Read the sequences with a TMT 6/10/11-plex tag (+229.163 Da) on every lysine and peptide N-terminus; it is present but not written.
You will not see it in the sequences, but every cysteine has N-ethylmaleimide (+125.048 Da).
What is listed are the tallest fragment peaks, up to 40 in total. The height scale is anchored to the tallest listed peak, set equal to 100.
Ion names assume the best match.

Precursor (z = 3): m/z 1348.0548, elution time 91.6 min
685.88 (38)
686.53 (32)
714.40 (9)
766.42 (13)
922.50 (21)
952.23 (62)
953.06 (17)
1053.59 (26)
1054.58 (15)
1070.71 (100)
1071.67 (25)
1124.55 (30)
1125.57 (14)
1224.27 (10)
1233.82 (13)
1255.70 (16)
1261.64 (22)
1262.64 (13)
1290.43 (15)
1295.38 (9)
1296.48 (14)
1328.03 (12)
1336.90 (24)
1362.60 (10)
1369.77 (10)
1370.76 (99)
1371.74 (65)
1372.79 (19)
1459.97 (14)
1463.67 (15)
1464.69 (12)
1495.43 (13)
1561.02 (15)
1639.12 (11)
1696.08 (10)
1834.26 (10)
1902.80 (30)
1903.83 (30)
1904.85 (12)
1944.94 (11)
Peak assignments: 766.42 (y_4) | 922.50 (y_6) | 1053.59 (y_7) | 1124.55 (y_8) | 1261.64 (y_9) | 1362.60 (y_10) | 1463.67 (y_11) | 1902.80 (y_15) | 952.23 (y_15²⁺) | 1336.90 (y_21²⁺) | 714.40 (b_6) | 1255.70 (b_9) | 1370.76 (b_10) | 685.88 (b_10²⁺) | 1070.71 (b_16²⁺) | 1290.43 (b_20²⁺) | 1459.97 (b_23²⁺) | 1495.43 (b_24²⁺) | 1561.02 (b_25²⁺) | 1639.12 (b_27²⁺) | 1696.08 (b_28²⁺) | 1834.26 (b_30²⁺) | 1233.82 (b_19²⁺ or y_29³⁺) | 1054.58 (y_7+i) | 1125.57 (y_8+i) | 1262.64 (y_9+i) | 1371.74 (b_10+i) | 1464.69 (y_11+i) | 1903.83 (y_15+i)
First choice: GGVAAEALKDPEVCTDPTQLTTHAMGVNIYK - 90%
Calculated mass: 4041.1160 Da
Error: +6.6 ppm
Matched intensity: 82%
Cleavages seen: 13 of 30
Source protein: Large ribosomal subunit protein mL54 (Mrpl54, Q9CPW3)
Observed mass: 4041.143 Da

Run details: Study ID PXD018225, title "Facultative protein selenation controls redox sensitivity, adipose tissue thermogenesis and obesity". The sample analysed here came from Mus musculus. Enzyme used for proteolysis: trypsin. Mass spectrometer LTQ Orbitrap Velos, fragmentation CID. Fragment masses are of low resolution, good to about 0.5 m/z.